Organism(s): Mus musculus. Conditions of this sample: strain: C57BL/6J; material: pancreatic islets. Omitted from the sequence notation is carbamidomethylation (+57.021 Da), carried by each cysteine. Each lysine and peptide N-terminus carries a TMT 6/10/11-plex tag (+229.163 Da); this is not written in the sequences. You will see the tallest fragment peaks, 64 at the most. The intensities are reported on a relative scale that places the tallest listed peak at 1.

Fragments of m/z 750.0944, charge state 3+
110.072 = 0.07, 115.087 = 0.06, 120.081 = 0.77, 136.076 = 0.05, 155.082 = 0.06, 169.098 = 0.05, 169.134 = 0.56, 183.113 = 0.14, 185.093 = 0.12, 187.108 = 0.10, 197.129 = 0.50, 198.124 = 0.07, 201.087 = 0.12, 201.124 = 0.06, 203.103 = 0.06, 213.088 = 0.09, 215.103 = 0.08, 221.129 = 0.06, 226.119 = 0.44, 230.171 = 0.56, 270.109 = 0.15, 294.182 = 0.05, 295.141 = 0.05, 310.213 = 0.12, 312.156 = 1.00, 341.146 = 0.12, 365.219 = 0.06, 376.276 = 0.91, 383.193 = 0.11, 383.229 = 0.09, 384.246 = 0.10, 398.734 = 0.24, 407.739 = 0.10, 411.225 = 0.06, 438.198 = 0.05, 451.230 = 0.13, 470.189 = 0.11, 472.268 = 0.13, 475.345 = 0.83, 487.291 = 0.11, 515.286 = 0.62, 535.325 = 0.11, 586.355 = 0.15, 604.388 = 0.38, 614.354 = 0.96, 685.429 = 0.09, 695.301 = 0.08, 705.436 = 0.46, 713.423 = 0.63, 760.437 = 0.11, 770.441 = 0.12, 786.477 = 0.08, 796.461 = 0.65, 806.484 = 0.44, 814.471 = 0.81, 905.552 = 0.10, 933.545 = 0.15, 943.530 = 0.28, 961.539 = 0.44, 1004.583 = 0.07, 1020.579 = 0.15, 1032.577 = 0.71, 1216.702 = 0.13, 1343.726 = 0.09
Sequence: PGMVVTFAPVN[+0.9840]VTTEVK
ID confidence: secure, 99%
Calculated monoisotopic mass: 2247.2590 Da
Precursor error: +1.0 ppm
Matched intensity: 83%
Protein: Elongation factor 1-alpha 1 (Eef1a1, P10126)
Protein positions: 274-290
Species: Mus musculus
Measured neutral mass: 2247.261 Da
Peak identities: 120.08 (imm. F) | 169.10 (int AP) | 169.13 (int PV-CO) | 183.11 (int VT-H2O) | 185.09 (int TT-H2O) | 187.11 (int VN[+0.9840]-CO) | 197.13 (int PV) | 201.12 (int VT) | 203.10 (int TT) | 215.10 (int VN[+0.9840]) | 230.17 (cleaved tag) | 294.18 (y3-NH3++) | 312.16 (int PVN[+0.9840]) | 376.28 (y1) | 383.19 (int APVN[+0.9840]) | 384.25 (b2) | 411.23 (int PVN[+0.9840]V) | 475.35 (y2) | 487.29 (a3) | 515.29 (b3) | 586.36 (a4) | 604.39 (y3) | 614.35 (b4) | 685.43 (a5) | 705.44 (y4) | 713.42 (b5) | 786.48 (a6) | 796.46 (b6-H2O) | 806.48 (y5) | 814.47 (b6) | 905.55 (y6) | 933.55 (a7) | 943.53 (b7-H2O) | 961.54 (b7) | 1004.58 (a8) | 1020.58 (y7) | 1032.58 (b8) | 1216.70 (y9) | 1343.73 (b11)